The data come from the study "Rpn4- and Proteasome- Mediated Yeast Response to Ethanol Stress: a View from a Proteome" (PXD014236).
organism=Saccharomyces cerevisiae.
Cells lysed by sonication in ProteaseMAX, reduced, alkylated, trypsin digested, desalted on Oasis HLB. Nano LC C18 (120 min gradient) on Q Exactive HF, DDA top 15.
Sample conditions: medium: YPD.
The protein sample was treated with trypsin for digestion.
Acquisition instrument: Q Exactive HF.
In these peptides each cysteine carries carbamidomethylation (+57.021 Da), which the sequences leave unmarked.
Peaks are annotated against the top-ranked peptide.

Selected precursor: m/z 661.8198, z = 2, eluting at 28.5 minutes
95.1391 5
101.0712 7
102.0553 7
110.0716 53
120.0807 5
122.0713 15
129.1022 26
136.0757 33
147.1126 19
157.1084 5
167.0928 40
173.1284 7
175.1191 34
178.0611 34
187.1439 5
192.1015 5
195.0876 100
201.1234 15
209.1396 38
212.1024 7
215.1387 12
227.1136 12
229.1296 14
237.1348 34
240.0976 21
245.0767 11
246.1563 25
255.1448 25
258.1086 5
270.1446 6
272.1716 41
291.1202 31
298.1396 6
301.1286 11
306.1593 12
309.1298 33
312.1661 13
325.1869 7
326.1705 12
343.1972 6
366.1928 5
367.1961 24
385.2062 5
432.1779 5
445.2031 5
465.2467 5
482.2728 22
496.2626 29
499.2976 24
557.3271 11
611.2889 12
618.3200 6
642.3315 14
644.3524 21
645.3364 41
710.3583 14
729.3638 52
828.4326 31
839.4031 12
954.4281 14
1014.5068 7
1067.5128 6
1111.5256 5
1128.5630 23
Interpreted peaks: {"immonium Q": 101.0712, "immonium H": 110.0716, "y1-H2O+": 157.1084, "a2+": 167.0928, "y1+": 175.1191, "b2+": 195.0876, "y2-NH3+": 255.1448, "y2+": 272.1716, "b3-H2O+": 291.1202, "int. NW": 301.1286, "b3+": 309.1298, "y3-NH3+": 312.1661, "y7+": 642.3315, "y8+": 729.3638, "y9+": 828.4326, "y10+": 1014.5068, "y11-NH3+": 1111.5256, "y11+": 1128.5630}
Match: GHNWVSGQGAGPR
Probability correct: 99%
Theoretical neutral mass: 1321.6276 Da
Precursor error: -1.9 ppm
Source protein: Elongation factor 3A (YEF3, P16521)
Protein positions: 975-987
Organism: Saccharomyces cerevisiae
Specificity: one end was not made by the enzyme
Order taken from the database: G1-H2, G7-G11